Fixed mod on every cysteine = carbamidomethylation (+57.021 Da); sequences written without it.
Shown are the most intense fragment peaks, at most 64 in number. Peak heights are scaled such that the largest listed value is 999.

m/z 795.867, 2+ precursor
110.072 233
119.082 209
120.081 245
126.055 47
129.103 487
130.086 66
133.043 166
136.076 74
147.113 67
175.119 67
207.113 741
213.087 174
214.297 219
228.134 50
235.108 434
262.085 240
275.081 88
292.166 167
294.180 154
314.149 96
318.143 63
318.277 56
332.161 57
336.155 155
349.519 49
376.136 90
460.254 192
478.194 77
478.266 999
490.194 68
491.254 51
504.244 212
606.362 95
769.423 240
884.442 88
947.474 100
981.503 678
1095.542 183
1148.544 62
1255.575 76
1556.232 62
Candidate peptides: {"SFTCNPDYKP(+15.99)AFK": 0.75}
Precursor neutral mass: 1589.719 Da
Labelled peaks: y4 at 478.27; a2 at 207.11; y8 at 981.50; y1-H2O at 129.10; b2 at 235.11; imm. F at 120.08; y6 at 769.42; internal TC at 262.09; internal PDYK at 504.24; y4-H2O at 460.25; y9 at 1095.54; internal PD at 213.09; internal YK at 292.17; imm. C(cam) at 133.04; b3 at 336.16; y2 at 294.18; y5 at 606.36; internal CN at 275.08; y7 at 884.44; y10 at 1255.58; imm. Y at 136.08; internal NPDY at 490.19; y1 at 147.11; y1-NH3 at 130.09; b3-H2O at 318.14; internal P(+15.99)AF at 332.16; y8²⁺ at 491.25

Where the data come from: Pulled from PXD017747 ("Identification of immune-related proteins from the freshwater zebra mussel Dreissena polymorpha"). This sample is of Dreissena polymorpha origin. The proteins had been digested by trypsin. These spectra were measured on Q Exactive HF.